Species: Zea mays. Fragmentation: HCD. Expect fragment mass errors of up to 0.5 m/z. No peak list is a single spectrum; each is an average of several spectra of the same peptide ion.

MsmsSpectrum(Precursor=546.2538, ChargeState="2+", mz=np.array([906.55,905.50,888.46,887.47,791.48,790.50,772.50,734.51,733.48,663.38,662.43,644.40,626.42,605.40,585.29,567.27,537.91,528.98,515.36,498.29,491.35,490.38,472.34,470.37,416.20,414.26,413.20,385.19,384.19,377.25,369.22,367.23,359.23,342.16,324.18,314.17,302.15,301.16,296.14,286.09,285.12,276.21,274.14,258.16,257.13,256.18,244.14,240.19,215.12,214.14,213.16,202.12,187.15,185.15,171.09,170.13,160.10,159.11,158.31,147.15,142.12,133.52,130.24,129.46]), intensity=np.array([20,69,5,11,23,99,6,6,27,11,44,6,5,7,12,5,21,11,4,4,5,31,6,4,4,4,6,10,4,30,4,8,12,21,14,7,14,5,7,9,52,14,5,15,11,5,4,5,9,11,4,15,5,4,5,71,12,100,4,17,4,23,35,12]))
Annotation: 147.15 (y1 +K), 276.21 (y2 +E), 377.25 (y3 +T), 490.38 (y4 +L), 605.40 (y5 +D), 662.43 (y6 +G), 733.48 (y7 +A), 367.23 (y7++), 790.50 (y8 +G), 905.50 (y9 +D), 302.15 (b2 +WD), 359.23 (b3 +G), 258.16 (y2-H2O), 472.34 (y4-H2O), 644.40 (y6-H2O), 772.50 (y8-H2O), 887.47 (y9-H2O), 342.16 (b3-NH3), 274.14 (a2), 491.35 (y4 isotope), 663.38 (y6 isotope), 734.51 (y7 isotope), 791.48 (y8 isotope), 906.55 (y9 isotope)
First choice: WDGAGDLTEK
Match confidence: firm
Competing matches: none in contention
Monoisotopic mass: 1090.4931 Da
Share of listed intensity explained: 49%
Bond coverage: 9 of 9